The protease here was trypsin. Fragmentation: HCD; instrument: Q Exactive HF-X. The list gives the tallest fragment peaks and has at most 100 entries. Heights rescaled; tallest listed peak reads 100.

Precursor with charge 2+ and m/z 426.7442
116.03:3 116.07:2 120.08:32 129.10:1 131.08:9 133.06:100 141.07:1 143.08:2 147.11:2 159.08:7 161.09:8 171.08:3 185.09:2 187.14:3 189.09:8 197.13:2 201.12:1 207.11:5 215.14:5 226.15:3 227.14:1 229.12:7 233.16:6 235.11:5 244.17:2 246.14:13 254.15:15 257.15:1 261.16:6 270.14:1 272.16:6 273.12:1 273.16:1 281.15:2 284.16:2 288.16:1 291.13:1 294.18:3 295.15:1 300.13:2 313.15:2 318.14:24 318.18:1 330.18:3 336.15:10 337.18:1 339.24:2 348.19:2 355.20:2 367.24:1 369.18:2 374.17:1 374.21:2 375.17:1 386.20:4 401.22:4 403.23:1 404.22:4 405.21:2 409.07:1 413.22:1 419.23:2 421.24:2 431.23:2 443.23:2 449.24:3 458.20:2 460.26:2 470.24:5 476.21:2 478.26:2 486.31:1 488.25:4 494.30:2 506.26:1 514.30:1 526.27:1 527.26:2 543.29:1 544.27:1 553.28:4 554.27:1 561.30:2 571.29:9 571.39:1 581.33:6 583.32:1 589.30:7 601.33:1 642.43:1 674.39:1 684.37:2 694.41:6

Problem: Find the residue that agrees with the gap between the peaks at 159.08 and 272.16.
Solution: The gap comes to 113.08. The residue that fits is leucine or isoleucine (L/I), residue mass 113.08.

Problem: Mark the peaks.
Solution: 147.11: y1, 294.18: y2, 494.30: y4, 581.33: y5, 694.41: y6, 159.08: b2, 272.16: b3, 129.10: y1-H2O, 141.07: b2-H2O, 254.15: b3-H2O, 131.08: a2, 244.17: a3, 270.14: int. LSS-H2O, 288.16: int. LSS, 330.18: int. SLF-H2O, 348.19: int. SLF, 120.08: imm(F)

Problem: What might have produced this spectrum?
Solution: SALSSLFK, confident

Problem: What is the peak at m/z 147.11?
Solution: The ion y1 accounts for m/z 147.11: the last residue (K), charge 1+.